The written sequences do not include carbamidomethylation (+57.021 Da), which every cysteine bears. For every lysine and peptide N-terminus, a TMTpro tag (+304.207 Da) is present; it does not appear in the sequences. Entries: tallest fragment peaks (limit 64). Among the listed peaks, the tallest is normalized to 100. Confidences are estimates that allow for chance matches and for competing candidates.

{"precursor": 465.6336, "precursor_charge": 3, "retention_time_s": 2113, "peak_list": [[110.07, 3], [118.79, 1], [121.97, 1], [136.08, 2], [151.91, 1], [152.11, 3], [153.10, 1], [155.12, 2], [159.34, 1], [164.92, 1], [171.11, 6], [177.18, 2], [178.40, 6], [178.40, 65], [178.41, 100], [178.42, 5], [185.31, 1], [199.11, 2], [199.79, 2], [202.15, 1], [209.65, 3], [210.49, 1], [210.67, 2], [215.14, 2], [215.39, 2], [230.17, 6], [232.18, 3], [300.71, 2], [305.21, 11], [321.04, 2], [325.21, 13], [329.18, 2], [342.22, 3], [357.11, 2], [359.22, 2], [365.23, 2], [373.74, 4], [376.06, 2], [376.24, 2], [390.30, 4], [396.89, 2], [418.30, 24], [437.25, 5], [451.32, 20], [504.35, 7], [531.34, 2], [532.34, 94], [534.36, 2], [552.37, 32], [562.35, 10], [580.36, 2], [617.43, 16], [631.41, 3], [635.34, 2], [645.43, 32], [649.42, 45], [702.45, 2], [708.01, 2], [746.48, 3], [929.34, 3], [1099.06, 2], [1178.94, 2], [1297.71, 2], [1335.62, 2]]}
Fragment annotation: 451.32 = y1 | 552.37 = y2 | 649.42 = y3 | 325.21 = y3^2 | 418.30 = b1 | 532.34 = b2 | 645.43 = b3 | 746.48 = b4 | 534.36 = y2-H2O | 631.41 = y3-H2O | 390.30 = a1 | 504.35 = a2 | 617.43 = a3 | 171.11 = int. TP-CO | 199.11 = int. TP | 215.14 = int. IT | 329.18 = int. NIT | 305.21 = tag ion
What it could be:
1. LNITPTK [0.98]
Chemical formula: C51[13C]14H113N11[15N]4O17
Theoretical neutral mass: 1393.8790 Da
Bonds covered: 6 of 6
From protein: Transcription elongation factor SPT6 (SUPT6H, Q7KZ85)
Protein positions: 616-622
Protein's organism: Homo sapiens
Observed mass: 1393.879 Da

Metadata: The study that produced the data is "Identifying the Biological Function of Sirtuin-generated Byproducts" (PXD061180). organism=Homo sapiens. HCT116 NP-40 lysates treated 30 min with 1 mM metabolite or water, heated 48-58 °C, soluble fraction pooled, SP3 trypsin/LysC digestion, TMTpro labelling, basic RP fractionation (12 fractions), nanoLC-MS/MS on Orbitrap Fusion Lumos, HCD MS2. Sample conditions: strain: HCT116; material: cell lysate; extract: soluble fraction after 48-58 °C heat gradient; multiplexed treatments: water control, O-acetyl-ADP-ribose, ADP-ribose, nicotinamide, NAD, AMP (1 mM each). Digestion protease: trypsin. Peptides were fragmented with HCD and the spectra were recorded on Orbitrap Fusion Lumos.